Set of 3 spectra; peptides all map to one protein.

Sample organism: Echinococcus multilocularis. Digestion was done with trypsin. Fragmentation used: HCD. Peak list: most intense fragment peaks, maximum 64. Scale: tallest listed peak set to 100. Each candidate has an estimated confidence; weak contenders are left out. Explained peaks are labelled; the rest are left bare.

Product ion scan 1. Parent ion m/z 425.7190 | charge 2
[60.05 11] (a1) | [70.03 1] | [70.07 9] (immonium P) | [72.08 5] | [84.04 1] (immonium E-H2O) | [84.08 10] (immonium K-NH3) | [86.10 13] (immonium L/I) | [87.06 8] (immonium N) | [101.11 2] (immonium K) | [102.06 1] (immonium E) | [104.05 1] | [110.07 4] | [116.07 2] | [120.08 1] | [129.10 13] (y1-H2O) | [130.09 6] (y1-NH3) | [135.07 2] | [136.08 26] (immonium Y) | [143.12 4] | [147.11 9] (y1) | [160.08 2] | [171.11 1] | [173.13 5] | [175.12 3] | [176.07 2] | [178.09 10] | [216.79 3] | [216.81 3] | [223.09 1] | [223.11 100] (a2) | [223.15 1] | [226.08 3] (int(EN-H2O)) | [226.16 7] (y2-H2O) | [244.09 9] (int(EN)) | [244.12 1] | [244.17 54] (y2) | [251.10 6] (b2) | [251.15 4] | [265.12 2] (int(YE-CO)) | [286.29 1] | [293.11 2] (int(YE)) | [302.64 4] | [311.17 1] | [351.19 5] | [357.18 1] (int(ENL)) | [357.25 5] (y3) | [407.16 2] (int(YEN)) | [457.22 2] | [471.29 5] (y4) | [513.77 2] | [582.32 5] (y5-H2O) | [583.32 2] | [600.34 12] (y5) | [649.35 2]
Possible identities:
* SYENLPK, 99%

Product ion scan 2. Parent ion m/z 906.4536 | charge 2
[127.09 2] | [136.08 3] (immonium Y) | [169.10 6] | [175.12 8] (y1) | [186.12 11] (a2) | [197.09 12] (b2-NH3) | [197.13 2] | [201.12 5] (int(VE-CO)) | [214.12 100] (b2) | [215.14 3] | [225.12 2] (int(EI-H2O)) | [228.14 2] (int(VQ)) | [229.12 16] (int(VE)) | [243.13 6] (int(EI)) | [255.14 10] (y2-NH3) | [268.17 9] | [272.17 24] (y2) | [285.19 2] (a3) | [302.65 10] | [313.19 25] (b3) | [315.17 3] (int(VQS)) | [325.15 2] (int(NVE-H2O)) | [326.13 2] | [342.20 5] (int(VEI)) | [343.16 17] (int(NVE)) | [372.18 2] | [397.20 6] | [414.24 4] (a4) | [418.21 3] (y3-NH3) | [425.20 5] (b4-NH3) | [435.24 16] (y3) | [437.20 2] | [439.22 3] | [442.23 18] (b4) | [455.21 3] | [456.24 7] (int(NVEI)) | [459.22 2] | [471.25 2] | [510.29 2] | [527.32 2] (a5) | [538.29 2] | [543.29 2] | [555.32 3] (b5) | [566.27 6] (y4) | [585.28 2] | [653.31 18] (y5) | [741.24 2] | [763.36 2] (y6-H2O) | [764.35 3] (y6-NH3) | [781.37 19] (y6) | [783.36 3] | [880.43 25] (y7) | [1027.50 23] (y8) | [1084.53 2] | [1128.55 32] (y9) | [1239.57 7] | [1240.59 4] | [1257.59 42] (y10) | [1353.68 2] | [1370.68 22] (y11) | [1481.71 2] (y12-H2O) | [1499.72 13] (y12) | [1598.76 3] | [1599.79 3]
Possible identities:
* VNVEIETFVQSMYPR, 99%

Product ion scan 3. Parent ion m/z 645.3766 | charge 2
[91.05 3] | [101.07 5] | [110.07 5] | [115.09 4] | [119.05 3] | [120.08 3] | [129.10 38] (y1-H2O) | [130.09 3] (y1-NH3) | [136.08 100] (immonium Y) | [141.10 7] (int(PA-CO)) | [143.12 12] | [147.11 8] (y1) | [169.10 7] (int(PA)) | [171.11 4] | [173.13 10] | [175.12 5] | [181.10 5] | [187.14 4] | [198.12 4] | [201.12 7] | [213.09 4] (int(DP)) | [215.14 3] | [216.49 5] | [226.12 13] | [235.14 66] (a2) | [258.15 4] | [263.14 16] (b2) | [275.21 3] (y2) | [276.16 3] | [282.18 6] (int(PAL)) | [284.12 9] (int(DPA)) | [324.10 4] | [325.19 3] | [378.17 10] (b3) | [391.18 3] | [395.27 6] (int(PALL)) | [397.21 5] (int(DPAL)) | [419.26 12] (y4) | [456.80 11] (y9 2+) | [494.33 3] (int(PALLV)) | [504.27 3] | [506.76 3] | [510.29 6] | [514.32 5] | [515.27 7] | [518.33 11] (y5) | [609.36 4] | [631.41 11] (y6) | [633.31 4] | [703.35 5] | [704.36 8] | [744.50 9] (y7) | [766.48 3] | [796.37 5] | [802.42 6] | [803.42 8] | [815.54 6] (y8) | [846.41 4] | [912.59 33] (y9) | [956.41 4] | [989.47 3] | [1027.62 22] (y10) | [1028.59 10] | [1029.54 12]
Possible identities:
* YVDPALLVGSKK, 99%

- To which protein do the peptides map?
  UTP--glucose-1-phosphate uridylyltransferase (EmuJ_000843500, A0A068Y7S5).

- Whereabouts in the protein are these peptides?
  SYENLPK (74-80), VNVEIETFVQSMYPR (167-181), YVDPALLVGSKK (193-204).

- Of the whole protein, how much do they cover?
  7% (34 of 507 residues).